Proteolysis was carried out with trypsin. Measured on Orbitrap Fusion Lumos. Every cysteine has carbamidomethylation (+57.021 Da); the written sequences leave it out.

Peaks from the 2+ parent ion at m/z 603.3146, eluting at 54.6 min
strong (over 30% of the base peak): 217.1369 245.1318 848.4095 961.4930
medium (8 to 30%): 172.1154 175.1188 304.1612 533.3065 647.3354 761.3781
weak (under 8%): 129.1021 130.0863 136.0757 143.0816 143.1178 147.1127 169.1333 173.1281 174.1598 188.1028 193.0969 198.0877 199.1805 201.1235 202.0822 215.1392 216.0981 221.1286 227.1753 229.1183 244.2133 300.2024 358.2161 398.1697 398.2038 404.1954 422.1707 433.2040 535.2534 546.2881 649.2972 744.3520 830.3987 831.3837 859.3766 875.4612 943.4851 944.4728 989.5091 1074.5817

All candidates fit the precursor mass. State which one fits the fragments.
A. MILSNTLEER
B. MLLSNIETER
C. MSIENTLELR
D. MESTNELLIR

A
b and y ions matched: 11 for A, 9 for B, 2 for C and 2 for D.

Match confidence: 99%
Ions assigned:
y1 +R: 175.1188
y2 +E: 304.1612
y3 +E: 433.2040
y4 +L: 546.2881
y5 +T: 647.3354
y6 +N: 761.3781
y7 +S: 848.4095
y8 +L: 961.4930
y9 +I: 1074.5817
b2 +MI: 245.1318
b3 +L: 358.2161
y6-NH3: 744.3520
y7-H2O: 830.3987
y7-NH3: 831.3837
y8-H2O: 943.4851
y8-NH3: 944.4728
a2: 217.1369
internal LS-CO: 173.1281
internal NT-CO: 188.1028
internal NT-H2O: 198.0877
internal IL-CO: 199.1805
internal LS: 201.1235
internal SN: 202.0822
internal TL: 215.1392
internal NT: 216.0981
internal IL: 227.1753